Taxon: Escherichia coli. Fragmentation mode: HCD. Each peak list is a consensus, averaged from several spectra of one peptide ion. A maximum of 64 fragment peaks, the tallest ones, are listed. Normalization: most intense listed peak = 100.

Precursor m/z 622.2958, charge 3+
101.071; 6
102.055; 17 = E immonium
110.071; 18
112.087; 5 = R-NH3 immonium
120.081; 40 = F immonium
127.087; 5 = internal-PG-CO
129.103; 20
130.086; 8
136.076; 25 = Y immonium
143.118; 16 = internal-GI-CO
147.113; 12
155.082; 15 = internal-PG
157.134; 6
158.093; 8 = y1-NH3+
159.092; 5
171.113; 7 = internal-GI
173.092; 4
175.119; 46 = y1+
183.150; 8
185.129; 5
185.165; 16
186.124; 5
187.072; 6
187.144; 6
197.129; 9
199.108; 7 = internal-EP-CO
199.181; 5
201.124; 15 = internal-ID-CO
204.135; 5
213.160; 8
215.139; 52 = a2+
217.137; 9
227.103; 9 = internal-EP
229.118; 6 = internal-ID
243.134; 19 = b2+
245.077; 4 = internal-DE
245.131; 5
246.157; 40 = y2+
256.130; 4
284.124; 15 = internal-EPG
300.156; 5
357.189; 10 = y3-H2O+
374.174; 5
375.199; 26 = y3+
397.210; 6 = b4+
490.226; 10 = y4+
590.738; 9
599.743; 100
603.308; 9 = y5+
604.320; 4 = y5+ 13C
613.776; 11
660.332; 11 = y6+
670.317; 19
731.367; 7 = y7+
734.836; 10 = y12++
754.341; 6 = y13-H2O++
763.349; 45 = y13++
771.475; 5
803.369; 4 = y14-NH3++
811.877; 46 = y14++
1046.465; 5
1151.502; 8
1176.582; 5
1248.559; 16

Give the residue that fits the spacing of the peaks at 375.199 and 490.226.
The gap comes to 115.027. The residue that fits is aspartate (D), residue mass 115.027.

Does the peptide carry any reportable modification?
Yes, it has a sodium ion in place of a proton on E5.

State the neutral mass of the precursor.
Mass (neutral) 1863.866 Da, computed as (m/z − 1.00728) × 3.

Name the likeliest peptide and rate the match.
LEPGELYYFAGIDEAR with a sodium ion in place of a proton (+21.982 Da); the site is not settled
Reliability: almost certain, 99%

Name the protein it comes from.
3-hydroxyacyl-[acyl-carrier-protein] dehydratase FabZ (fabZ, P0A6Q6), residues 85 to 100.